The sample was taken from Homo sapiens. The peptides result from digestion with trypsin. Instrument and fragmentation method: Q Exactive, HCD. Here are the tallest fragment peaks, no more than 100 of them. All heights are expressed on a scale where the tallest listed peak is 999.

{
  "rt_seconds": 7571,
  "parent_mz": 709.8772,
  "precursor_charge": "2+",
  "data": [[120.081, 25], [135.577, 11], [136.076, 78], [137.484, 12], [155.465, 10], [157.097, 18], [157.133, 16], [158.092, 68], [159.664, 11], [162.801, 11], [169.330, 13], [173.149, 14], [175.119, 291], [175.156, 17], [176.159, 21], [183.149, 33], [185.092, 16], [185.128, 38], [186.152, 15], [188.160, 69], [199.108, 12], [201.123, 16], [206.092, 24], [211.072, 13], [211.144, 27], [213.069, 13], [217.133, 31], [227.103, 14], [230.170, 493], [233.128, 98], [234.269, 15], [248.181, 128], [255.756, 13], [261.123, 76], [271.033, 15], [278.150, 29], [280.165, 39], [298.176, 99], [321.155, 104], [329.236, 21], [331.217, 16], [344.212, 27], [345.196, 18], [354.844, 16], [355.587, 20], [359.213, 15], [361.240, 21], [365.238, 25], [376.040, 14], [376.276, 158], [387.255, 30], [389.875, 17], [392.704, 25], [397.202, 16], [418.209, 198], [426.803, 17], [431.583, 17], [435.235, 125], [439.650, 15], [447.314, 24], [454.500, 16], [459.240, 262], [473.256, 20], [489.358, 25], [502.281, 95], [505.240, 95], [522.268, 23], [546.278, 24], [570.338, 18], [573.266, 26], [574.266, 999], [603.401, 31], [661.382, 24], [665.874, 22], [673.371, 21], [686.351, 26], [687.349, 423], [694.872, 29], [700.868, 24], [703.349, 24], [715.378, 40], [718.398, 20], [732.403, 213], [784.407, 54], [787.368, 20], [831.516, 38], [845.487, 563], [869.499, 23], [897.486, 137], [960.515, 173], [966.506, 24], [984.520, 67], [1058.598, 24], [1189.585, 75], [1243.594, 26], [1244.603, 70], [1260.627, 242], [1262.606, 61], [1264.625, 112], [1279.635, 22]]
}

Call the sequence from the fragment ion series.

The precursor has m/z 709.8772 and charge 2+, which gives a neutral mass of 1417.740 Da.

From the C-terminus, the y series, with water plus one proton (19.018) as its origin:
y1 175.119: +156.101 = R
y3 435.235: +260.116 = a mass that would fit L/I + M(+15.99), or P + Y
y4 522.268: +87.033 = S
y6 732.403: +210.135 = a mass that would fit L/I + P
y7 845.487: +113.084 = L/I
y8 960.515: +115.028 = D
From: last y ion; to: whole peptide (MH+); difference: 458.23 = a mass that would fit D + N, after taking off the terminal +229.16

Here is the b series, read from the N-terminus and starting from a proton (1.007):
b(n) 344.212: +343.205 = possibly N, or G + G, after taking off the terminal +229.16
b(n) 459.240: +115.028 = D
b(n) 574.266: +115.026 = D
b(n) 687.349: +113.083 = L/I
b(n) 784.407: +97.058 = P
b(n) 897.486: +113.079 = L/I
b(n) 984.520: +87.034 = S
From the final b ion to the whole peptide (MH+ minus water): 416.22 = residues not identified by this step

So far the sequence reads [gap 343.205]DDLPLS[gap 260.116]R, with masses in place of the unread parts. Mass does not tell L from I, so L stands for either.

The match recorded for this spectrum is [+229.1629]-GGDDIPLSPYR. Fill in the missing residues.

[+229.1629]-GG accounts for the 343.205 gap (calc. 343.206).
PY accounts for the 260.116 gap (calc. 260.116).
Total: 1417.740 Da calculated, 1417.740 Da from the precursor.

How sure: confident
Annotated peaks:
immonium Y 136.076
internal SP-CO 157.097
y1-NH3 158.092
y1 175.119
internal IP-CO 183.149
internal SP 185.092
internal LS 201.123
internal IP 211.144
intact tag 230.170
internal PY-CO 233.128
internal PY 261.123
internal PLS-H2O 280.165
internal PLS 298.176
y2-NH3 321.155
b2 344.212
y3-NH3 418.209
y3 435.235
b3 459.240
y4-NH3 505.240
y4 522.268
b4 574.266
b5 687.349
parent-H2O++ 700.868
y6-NH3 715.378
y6 732.403
b6 784.407
y7 845.487
b7 897.486
y8 960.515
b8-H2O 966.506
b8 984.520